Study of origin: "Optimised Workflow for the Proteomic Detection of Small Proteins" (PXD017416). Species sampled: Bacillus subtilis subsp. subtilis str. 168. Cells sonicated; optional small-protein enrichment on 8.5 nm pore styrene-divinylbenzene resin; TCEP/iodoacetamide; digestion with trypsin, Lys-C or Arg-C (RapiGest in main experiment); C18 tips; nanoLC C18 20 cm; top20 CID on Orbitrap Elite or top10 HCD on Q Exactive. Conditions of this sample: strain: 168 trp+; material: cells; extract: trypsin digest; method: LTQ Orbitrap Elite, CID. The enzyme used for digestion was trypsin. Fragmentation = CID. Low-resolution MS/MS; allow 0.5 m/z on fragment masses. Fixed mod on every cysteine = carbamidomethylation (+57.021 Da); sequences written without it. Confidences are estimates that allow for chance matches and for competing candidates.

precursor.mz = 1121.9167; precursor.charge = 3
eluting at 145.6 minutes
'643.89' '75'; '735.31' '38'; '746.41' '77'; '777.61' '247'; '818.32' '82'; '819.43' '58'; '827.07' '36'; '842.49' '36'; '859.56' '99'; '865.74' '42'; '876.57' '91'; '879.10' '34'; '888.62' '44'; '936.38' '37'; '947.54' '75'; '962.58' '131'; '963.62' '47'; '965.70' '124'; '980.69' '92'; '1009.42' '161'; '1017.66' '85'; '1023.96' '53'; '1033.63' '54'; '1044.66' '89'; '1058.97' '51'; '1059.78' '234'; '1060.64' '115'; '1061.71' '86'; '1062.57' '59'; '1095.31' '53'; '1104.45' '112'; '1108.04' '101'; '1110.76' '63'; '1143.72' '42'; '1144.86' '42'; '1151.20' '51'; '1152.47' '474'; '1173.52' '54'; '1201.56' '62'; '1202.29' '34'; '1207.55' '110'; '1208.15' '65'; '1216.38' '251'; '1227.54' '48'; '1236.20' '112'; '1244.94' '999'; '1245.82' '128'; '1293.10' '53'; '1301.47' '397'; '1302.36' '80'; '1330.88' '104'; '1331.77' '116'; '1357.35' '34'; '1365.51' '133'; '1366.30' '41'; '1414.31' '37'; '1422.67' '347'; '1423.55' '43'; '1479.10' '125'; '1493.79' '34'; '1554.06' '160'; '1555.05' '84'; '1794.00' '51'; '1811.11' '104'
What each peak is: y8 = 947.54 | y14 = 1554.06 | y14++ = 777.61 | y15++ +V = 827.07 | y17++ +YN = 965.70 | y18++ +S = 1009.42 | y19++ +T = 1059.78 | y21++ +AN = 1152.47 | y22++ +Q = 1216.38 | y23++ +G = 1244.94 | y24++ +L = 1301.47 | y25++ +Q = 1365.51 | y26++ +N = 1422.67 | y27++ +L = 1479.10 | b7 = 876.57 | b16 = 1811.11 | b6-NH3 = 746.41 | b7-NH3 = 859.56 | b9-NH3 = 1044.66 | b12-NH3 = 1330.88 | b16-NH3 = 1794.00 | a9 = 1033.63 | y15-H2O++ or y7 = 818.32 | y20-H2O++ or y20-NH3++ = 1108.04 | y14 isotope = 1555.05
Sequence: MYILNQLGQANTSYNVPAVLLLEGEVDKDR
Estimated confidence: 0.99
Modified residues: none | Chemical formula: C148H239N39O48S | Monoisotopic mass: 3362.7180 Da | Precursor error: +3.0 ppm | Bonds covered: 13 of 29 | Precursor neutral mass: 3362.728 Da | Stretches of unproven order: M1-I3, A10-N11, Y14-N15, P17-L22, E23-R30